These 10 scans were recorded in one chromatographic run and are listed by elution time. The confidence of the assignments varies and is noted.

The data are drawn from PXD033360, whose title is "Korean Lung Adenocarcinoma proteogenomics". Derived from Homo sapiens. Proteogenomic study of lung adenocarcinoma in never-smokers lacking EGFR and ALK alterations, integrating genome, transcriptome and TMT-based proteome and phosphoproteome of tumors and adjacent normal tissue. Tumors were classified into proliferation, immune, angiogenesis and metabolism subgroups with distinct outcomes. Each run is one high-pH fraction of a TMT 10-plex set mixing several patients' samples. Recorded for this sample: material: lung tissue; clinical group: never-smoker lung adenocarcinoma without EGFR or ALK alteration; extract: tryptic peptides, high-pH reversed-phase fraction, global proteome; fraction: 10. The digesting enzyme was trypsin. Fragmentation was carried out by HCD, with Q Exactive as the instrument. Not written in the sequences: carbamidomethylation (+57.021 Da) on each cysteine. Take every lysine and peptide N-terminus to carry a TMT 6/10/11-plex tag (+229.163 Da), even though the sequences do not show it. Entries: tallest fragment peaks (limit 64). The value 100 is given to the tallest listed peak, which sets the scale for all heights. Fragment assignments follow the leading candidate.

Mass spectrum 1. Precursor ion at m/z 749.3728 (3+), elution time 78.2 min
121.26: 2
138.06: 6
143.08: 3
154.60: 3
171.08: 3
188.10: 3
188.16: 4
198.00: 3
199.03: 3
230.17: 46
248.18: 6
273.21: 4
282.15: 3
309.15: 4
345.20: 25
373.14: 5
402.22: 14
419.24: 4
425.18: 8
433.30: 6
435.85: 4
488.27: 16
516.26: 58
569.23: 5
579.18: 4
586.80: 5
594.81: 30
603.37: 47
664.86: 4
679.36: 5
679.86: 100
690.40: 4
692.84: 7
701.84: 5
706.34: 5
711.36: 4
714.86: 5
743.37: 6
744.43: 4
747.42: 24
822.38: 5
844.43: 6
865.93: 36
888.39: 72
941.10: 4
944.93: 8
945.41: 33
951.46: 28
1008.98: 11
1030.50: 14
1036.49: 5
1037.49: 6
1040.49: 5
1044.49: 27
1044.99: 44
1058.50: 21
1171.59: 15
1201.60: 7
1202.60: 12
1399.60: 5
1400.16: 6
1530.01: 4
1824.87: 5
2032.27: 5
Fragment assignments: 433.30: y2; 603.37: y4; 690.40: y5; 747.42: y6; 594.81: y10++; 679.86: y12++; 865.93: y16++; 951.46: y18++; 345.20: b1; 402.22: b2; 516.26: b3; 888.39: b7; 945.41: b8; 1058.50: b9; 692.84: b12++; 822.38: b15++; 844.43: y7-H2O; 1171.59: y10-NH3; 1040.49: b9-H2O; 488.27: a3; 1030.50: a9; 743.37: parent-H2O+++; 143.08: internal P[Oxidation]G-CO; 171.08: internal P[Oxidation]G; 373.14: internal P[Oxidation]GSD; 230.17: intact tag
Likeliest peptide: DGNP[Oxidation]GSDGLP[Oxidation]GRDGSP[Oxidation]GGK
Certainty: leaning, 70%
Close rivals: other, doubtful, 30%

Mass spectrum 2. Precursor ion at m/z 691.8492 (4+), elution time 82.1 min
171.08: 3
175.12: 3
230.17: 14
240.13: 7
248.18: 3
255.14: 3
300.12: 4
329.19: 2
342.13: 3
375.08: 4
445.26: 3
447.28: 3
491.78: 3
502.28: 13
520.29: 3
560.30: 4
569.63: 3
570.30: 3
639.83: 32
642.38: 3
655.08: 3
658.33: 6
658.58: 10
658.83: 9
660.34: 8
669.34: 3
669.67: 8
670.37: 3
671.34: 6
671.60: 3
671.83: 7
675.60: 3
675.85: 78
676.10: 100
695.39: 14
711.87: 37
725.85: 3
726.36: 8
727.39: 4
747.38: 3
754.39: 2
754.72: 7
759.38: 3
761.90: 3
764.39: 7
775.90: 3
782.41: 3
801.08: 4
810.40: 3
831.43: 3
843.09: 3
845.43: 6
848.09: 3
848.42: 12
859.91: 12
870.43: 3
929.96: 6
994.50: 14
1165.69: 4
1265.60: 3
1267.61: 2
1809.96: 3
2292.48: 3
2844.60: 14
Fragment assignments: 175.12: y1; 329.19: y3; 759.38: y7; 671.83: y13++; 445.26: b3; 502.28: b4; 670.37: b6; 727.39: b7; 491.78: b9++; 520.29: b10++; 711.87: b14++; 747.38: b15++; 775.90: b16++; 569.63: b17+++; 669.34: b20+++; 255.14: y2-NH3; 695.39: y7-CH4SO; 639.83: y13-CH4SO++; 560.30: b11-NH3++; 845.43: b17-NH3++; 994.50: b20-H2O++; 642.38: a6; 675.85: parent-CH4SO++++; 300.12: internal P[Oxidation]GE; 230.17: intact tag; 676.10: parent-CH4SO++++ M+1
Likeliest peptide: GASGPAGVRGPNGDAGRP[Oxidation]GEP[Oxidation]GLM[Oxidation]GPR
Certainty: leaning, 70%
Close rivals: other, doubtful, 30%

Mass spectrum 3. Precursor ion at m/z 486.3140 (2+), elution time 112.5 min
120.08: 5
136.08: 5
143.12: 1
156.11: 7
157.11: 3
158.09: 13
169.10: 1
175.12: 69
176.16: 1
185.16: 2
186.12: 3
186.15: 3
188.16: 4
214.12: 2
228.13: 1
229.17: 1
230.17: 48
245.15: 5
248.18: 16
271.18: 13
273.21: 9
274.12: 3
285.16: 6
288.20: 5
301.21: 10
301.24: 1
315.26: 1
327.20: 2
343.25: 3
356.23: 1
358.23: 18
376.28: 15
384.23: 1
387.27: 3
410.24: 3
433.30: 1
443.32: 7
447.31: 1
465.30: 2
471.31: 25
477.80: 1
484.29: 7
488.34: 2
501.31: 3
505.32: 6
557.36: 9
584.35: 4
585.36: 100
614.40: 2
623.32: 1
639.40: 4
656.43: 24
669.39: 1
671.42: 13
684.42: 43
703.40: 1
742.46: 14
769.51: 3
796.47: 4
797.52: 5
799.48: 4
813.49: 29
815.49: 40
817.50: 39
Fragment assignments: 175.12: y1; 288.20: y2; 387.27: y3; 501.31: y4; 614.40: y5; 671.42: y6; 301.21: b1; 358.23: b2; 471.31: b3; 585.36: b4; 684.42: b5; 157.11: y1-H2O; 158.09: y1-NH3; 271.18: y2-NH3; 484.29: y4-NH3; 273.21: a1; 443.32: a3; 557.36: a4; 656.43: a5; 477.80: parent-NH3++; 186.12: internal NV-CO; 214.12: internal NV; 228.13: internal LN; 285.16: internal GLN; 327.20: internal LNV; 384.23: internal GLNV; 230.17: intact tag
Likeliest peptide: AGLNVLR
Certainty: confident, 99%

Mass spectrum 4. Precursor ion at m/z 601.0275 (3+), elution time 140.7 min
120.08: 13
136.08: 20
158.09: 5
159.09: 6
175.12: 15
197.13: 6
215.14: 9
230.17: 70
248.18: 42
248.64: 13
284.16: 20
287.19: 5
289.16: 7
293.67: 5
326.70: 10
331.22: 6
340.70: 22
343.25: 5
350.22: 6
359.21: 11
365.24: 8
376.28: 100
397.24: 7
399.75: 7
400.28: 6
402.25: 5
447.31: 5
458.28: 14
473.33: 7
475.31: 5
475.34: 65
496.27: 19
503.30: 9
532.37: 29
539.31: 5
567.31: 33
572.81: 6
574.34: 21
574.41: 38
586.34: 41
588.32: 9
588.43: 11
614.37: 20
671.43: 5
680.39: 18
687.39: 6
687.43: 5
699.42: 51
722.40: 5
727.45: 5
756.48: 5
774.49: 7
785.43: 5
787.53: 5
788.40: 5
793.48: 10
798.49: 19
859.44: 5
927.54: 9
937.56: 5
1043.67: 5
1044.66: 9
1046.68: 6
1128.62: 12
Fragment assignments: 376.28: y1; 475.34: y2; 532.37: y3; 774.49: y5; 937.56: y6; 359.21: b1; 496.27: b2; 248.64: b2++; 567.31: b3; 284.16: b3++; 680.39: b4; 340.70: b4++; 793.48: b5; 397.24: b5++; 756.48: y5-H2O; 331.22: a1; 539.31: a3; 136.08: imm(Y); 230.17: intact tag
Likeliest peptide: EHALLAYT[Formyl]LGVK
Certainty: fairly confident, 85%
Close rivals: other, doubtful, 15%

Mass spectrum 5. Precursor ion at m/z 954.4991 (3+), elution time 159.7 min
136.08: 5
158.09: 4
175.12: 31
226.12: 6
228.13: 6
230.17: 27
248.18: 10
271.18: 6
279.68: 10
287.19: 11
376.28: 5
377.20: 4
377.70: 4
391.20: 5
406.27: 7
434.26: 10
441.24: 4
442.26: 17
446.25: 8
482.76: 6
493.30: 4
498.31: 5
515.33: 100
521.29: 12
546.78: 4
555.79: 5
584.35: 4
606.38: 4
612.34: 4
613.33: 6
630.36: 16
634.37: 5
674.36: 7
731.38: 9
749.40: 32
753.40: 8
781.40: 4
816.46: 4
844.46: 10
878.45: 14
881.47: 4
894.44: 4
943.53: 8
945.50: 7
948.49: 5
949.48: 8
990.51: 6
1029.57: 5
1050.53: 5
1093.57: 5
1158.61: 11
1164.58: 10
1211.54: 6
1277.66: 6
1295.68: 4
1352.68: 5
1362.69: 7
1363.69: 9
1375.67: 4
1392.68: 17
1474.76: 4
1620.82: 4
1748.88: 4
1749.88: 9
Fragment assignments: 175.12: y1; 279.68: y4++; 442.26: y7++; 613.33: y10++; 1093.57: y19++; 446.25: b2; 674.36: b4; 731.38: b5; 844.46: b6; 943.53: b7; 158.09: y1-NH3; 753.40: y6-NH3; 377.20: y6-NH3++; 1295.68: y11-NH3; 816.46: a6; 136.08: imm(Y); 230.17: intact tag; 377.70: y6-NH3++ M+1
Likeliest peptide: TDLDGLVQQGYQSLNDIPDRVQR at M+2
Certainty: fairly confident, 90%

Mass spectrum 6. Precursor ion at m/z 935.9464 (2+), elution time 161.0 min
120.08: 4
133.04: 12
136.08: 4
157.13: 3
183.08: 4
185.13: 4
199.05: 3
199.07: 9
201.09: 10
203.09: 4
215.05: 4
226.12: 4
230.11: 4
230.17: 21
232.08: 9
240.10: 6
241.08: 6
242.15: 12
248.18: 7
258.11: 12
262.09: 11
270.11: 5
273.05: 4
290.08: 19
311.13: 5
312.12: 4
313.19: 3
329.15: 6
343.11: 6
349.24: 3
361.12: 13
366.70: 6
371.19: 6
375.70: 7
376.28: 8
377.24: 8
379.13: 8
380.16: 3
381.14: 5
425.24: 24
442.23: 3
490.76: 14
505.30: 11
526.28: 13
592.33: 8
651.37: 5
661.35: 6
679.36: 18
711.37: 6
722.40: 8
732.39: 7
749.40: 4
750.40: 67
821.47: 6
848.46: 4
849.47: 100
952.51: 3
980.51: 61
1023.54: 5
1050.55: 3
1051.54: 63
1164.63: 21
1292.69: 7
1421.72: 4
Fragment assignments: 379.13: y3; 377.24: b1; 505.30: b2; 592.33: b3; 679.36: b4; 750.40: b5; 849.47: b6; 980.51: b7; 1051.54: b8; 1164.63: b9; 1292.69: b10; 1421.72: b11; 201.09: y2-H2O; 361.12: y3-H2O; 661.35: b4-H2O; 732.39: b5-H2O; 349.24: a1; 651.37: a4; 722.40: a5; 821.47: a6; 952.51: a7; 1023.54: a8; 157.13: internal AL-CO; 185.13: internal AL; 203.09: internal MA; 230.11: internal QE-CO; 232.08: internal AC; 240.10: internal QE-H2O; 242.15: internal LQ; 258.11: internal QE; 262.09: internal CE-CO; 290.08: internal CE; 311.13: internal QEA-H2O; 313.19: internal ALQ; 329.15: internal QEA; 371.19: internal LQE; 442.23: internal ALQE; 120.08: imm(F); 133.04: imm(C(cam)); 230.17: intact tag
Likeliest peptide: FQSSAVMALQEACEA
Certainty: confident, 99%

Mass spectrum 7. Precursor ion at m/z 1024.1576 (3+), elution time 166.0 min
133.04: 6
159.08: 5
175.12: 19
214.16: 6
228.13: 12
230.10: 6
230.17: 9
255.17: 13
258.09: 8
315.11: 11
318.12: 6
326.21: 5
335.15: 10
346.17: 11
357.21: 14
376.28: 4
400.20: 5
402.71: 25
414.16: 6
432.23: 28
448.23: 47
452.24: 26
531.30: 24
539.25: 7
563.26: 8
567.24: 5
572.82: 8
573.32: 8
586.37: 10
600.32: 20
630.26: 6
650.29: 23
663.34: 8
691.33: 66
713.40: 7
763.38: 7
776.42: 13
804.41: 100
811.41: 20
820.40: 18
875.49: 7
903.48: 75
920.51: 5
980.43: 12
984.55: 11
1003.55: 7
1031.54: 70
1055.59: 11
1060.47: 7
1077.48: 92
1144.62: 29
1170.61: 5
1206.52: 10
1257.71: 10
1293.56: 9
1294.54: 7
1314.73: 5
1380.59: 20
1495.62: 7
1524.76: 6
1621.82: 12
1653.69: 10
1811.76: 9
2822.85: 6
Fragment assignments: 175.12: y1; 335.15: y2; 448.23: y3; 563.26: y4; 650.29: y5; 763.38: y6; 820.40: y7; 980.43: y8; 1077.48: y9; 539.25: y9++; 1206.52: y10; 1293.56: y11; 1380.59: y12; 1495.62: y13; 1653.69: y15; 1811.76: y17; 432.23: b2; 531.30: b3; 691.33: b4; 804.41: b5; 903.48: b6; 1031.54: b7; 1144.62: b8; 1257.71: b9; 1314.73: b10; 318.12: y2-NH3; 1060.47: y9-NH3; 663.34: a4; 776.42: a5; 875.49: a6; 1003.55: a7; 159.08: internal GT; 228.13: internal VQ; 230.10: internal PC-CO; 258.09: internal PC; 315.11: internal PCG; 630.26: internal PCGLSD; 133.04: imm(C(cam)); 230.17: intact tag
Likeliest peptide: SDVCLVQLLGTGTDSSEPCGLSDLCR at M+2
Certainty: confident, 99%

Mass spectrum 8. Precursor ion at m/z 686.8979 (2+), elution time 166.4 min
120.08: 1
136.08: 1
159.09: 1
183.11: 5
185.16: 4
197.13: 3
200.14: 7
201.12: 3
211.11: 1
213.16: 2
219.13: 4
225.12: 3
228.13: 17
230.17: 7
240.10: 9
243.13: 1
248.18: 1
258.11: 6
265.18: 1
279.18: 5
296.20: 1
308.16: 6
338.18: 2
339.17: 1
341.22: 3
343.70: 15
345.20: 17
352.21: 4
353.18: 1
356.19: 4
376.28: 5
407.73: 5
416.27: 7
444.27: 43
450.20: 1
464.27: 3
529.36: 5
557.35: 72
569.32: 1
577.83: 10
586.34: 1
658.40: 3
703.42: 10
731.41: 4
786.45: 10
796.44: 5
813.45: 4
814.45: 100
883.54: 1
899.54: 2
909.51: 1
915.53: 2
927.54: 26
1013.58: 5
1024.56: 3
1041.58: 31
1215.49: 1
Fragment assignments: 219.13: y2; 345.20: b1; 444.27: b2; 557.35: b3; 814.45: b5; 927.54: b6; 1041.58: b7; 201.12: y2-H2O; 796.44: b5-H2O; 1024.56: b7-NH3; 416.27: a2; 529.36: a3; 786.45: a5; 899.54: a6; 1013.58: a7; 185.16: internal VI-CO; 200.14: internal LN-CO; 213.16: internal VI; 225.12: internal IE-H2O; 228.13: internal LN; 240.10: internal EQ-H2O; 243.13: internal IE; 258.11: internal EQ; 341.22: internal LNL; 356.19: internal QLN; 230.17: intact tag
Likeliest peptide: DVIEQLNLVT
Certainty: confident, 99%

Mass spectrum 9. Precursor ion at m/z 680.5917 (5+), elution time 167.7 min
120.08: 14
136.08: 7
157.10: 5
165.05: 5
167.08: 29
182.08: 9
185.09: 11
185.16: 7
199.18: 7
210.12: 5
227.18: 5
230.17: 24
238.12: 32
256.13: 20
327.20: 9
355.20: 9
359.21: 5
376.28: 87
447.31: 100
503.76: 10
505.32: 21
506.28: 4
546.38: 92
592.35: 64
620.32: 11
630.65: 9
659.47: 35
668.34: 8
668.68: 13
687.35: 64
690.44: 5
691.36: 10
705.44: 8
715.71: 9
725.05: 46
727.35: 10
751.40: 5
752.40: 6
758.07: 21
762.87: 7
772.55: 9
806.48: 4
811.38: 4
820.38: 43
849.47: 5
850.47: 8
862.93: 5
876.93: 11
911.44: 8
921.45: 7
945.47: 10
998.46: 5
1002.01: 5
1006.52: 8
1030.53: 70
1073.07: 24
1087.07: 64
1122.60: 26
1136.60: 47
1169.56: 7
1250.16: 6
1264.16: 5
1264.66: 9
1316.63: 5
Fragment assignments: 376.28: y1; 447.31: y2; 546.38: y3; 659.47: y4; 772.55: y5; 1006.52: b7; 503.76: b7++; 945.47: b14++; 630.65: b14+++; 1002.01: b15++; 668.34: b15+++; 1030.53: b16++; 687.35: b16+++; 1087.07: b17++; 725.05: b17+++; 1136.60: b18++; 758.07: b18+++; 1264.16: b21++; 157.10: internal PS-CO; 167.08: internal PS-H2O; 185.09: internal PS; 199.18: internal LI-CO; 227.18: internal LI; 238.12: internal PSA-H2O; 256.13: internal PSA; 355.20: internal VPSA; 120.08: imm(F); 230.17: intact tag; 668.68: b15+++ M+1; 1264.66: b21++ M+1
Likeliest peptide: RAFSEADMERPLQELGLVPSAVLIVAK at M+1
Certainty: fairly confident, 90%

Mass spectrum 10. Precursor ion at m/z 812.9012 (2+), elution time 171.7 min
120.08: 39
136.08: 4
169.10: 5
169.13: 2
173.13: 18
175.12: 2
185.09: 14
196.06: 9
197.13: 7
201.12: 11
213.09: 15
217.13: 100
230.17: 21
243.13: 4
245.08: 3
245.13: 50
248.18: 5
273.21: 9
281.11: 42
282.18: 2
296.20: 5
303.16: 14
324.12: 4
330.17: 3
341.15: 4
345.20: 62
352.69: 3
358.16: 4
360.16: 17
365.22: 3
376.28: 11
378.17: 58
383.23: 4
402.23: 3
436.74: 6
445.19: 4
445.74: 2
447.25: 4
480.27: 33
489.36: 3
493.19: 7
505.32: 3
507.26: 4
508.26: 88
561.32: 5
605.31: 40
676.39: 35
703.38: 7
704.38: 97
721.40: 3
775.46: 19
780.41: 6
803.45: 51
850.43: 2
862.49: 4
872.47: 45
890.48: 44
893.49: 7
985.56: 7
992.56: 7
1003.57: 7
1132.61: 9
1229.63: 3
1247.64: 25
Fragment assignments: 281.11: y2; 378.17: y3; 493.19: y4; 345.20: b1; 508.26: b2; 605.31: b3; 704.38: b4; 803.45: b5; 890.48: b6; 1003.57: b7; 1132.61: b8; 1247.64: b9; 360.16: y3-H2O; 872.47: b6-H2O; 985.56: b7-H2O; 1229.63: b9-H2O; 480.27: a2; 676.39: a4; 775.46: a5; 862.49: a6; 169.13: internal PV-CO; 173.13: internal SI-CO; 185.09: internal DP-CO; 197.13: internal PV; 201.12: internal SI; 213.09: internal DP; 217.13: internal PF-CO; 243.13: internal IE; 245.08: internal ED; 245.13: internal PF; 296.20: internal PVV; 330.17: internal SIE; 358.16: internal IED; 383.23: internal PVVS; 445.19: internal SIED; 120.08: imm(F); 136.08: imm(Y); 230.17: intact tag
Likeliest peptide: DYPVVSIEDPFD
Certainty: confident, 99%